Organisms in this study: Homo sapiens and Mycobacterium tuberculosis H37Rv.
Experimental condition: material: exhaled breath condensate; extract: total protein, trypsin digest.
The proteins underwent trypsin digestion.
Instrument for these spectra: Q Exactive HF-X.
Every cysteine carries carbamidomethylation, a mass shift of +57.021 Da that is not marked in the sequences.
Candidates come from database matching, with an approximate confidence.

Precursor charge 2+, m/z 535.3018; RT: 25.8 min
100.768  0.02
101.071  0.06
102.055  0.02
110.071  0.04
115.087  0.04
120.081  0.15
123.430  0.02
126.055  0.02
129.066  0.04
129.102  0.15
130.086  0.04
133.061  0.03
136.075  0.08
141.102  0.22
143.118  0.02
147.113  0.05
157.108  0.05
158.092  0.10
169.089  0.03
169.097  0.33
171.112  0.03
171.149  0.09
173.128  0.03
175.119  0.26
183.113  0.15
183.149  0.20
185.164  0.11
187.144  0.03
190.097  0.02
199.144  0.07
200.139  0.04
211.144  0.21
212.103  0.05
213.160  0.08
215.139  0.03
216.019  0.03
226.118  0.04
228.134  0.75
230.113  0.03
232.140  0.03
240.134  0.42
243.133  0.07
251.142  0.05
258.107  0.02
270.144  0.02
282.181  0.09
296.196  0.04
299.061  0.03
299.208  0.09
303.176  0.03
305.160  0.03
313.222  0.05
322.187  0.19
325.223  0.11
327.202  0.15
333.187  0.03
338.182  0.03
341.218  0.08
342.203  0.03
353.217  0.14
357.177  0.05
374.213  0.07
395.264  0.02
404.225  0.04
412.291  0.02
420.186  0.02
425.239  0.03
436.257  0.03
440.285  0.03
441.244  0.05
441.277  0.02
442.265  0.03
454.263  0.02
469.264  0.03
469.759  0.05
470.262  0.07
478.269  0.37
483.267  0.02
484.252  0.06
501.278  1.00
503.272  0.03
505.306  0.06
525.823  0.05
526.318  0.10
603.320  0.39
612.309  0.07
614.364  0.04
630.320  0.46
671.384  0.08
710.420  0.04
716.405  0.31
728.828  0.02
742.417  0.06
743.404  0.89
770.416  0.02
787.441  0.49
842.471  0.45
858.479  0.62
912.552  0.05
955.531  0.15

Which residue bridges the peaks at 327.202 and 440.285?
Measured gap 113.083 versus residue mass 113.084: a match to leucine or isoleucine (L/I).

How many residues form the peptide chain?
Peptide length = 11 residues.

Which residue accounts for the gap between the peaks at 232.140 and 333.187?
Difference 101.047, in line with threonine (T) (residue mass 101.048).

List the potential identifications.
GAVVLEPATGR
Estimated probability: 99%

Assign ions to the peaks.
101.071 (a2), 102.055 (E immonium), 129.066 (b2), 157.108 (y1-H2O), 158.092 (y1-NH3), 175.119 (y1), 200.139 (a3), 212.103 (internal ATG-H2O), 228.134 (b3), 230.113 (internal ATG), 232.140 (y2), 251.142 (y5^2), 270.144 (internal PAT), 299.208 (a4), 327.202 (b4), 333.187 (y3), 342.203 (internal VLE), 404.225 (y4), 412.291 (a5), 440.285 (b5), 483.267 (y5-H2O), 484.252 (y5-NH3), 501.278 (y5), 612.309 (y6-H2O), 630.320 (y6), 743.404 (y7), 842.471 (y8)

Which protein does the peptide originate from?
Coenzyme A biosynthesis bifunctional protein CoaBC (coaBC, P9WNZ1, Mycobacterium tuberculosis), residues 146 to 156.